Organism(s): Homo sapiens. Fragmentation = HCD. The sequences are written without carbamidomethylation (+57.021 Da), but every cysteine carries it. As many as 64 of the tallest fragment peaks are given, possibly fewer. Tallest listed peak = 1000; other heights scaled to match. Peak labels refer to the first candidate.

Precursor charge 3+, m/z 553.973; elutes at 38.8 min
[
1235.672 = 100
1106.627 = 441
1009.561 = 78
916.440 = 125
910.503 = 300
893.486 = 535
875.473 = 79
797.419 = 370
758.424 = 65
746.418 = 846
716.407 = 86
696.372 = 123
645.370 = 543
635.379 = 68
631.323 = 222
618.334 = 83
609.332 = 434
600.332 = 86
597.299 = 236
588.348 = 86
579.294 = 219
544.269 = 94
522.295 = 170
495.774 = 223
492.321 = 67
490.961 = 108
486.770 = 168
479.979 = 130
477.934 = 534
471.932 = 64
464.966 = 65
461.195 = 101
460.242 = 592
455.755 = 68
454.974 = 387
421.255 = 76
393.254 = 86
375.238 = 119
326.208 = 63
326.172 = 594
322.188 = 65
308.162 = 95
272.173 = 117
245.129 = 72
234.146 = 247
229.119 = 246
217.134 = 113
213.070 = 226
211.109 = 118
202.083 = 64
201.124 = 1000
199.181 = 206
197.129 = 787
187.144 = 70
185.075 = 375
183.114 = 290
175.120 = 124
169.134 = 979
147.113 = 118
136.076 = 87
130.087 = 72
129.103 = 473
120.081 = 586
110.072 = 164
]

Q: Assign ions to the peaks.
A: 147.113 [y1] | 234.146 [y2] | 460.242 [y4] | 597.299 [y5] | 696.372 [y6] | 797.419 [y7] | 910.503 [y8] | 455.755 [y8++] | 1106.627 [y10] | 1235.672 [y11] | 618.334 [y11++] | 477.934 [y13+++] | 229.119 [b2] | 326.172 [b3] | 129.103 [y1-H2O] | 130.087 [y1-NH3] | 579.294 [y5-H2O] | 609.332 [y11-H2O++] | 211.109 [b2-H2O] | 308.162 [b3-H2O] | 201.124 [a2] | 169.134 [internal VP-CO] | 197.129 [internal VP] | 522.295 [internal PVEPV] | 635.379 [internal PVEPVL] | 110.072 [imm(H)]

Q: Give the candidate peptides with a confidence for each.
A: {"EVPVEPVLTVHPESK": 0.99}